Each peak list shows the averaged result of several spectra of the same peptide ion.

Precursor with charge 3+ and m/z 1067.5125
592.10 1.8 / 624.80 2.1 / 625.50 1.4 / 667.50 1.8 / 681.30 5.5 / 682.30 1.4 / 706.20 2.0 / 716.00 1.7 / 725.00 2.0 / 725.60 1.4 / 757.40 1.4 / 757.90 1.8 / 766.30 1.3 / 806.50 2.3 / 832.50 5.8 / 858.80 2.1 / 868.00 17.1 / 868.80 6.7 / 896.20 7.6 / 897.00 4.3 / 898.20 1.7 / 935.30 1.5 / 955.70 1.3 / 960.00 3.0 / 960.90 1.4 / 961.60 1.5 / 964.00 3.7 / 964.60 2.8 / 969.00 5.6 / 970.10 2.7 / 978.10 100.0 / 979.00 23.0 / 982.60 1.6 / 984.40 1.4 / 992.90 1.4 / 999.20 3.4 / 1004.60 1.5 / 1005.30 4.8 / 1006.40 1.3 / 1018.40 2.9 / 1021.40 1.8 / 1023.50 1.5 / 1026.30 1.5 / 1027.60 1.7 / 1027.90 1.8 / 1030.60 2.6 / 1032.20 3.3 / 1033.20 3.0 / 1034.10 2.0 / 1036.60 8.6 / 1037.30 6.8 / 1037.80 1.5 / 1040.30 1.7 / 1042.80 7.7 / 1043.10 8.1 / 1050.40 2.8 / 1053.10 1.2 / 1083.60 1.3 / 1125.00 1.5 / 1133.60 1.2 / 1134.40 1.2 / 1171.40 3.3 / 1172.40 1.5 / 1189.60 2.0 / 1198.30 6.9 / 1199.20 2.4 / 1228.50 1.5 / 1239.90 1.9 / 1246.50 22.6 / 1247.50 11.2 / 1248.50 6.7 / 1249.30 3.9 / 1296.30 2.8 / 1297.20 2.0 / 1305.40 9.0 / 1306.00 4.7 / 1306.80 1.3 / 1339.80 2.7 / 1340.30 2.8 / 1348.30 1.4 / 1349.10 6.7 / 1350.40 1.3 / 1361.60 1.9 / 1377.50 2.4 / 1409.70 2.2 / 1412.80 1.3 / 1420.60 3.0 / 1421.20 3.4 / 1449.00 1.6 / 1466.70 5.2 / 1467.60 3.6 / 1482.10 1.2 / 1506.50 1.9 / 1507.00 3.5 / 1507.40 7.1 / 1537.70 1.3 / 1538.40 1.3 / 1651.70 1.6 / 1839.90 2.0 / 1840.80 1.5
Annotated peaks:
806.50  y9+
1036.60  y11+ +TE
1246.50  y13+ +PI
1409.70  y14+ +Y
1466.70  y15+ +G
624.80  b11++
681.30  b12++ +L
832.50  b15++ +STN
868.00  b16++ +A
978.10  b18++ +GY
1198.30  b22++
1305.40  b24++ +TL
1247.50  y13+ isotope
1467.60  y15+ isotope
Best hit: ISEETHHALTELSTNAGYPITETLSGSGDLG
Chance of being right: 0.99
Next best: n/a
Theoretical neutral mass: 3199.5157 Da
Matched intensity: 45%
Protein: Universal stress protein A (uspA, P0AED0)
Species: Escherichia coli
Stretches of unproven order: I1-E11, S13-N15, P19-I20, T21-E22, T23-L24, S25-G31

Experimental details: Sample source (organism): Escherichia coli. Fragmentation | CID. Fragment masses are of low resolution, good to about 0.5 m/z.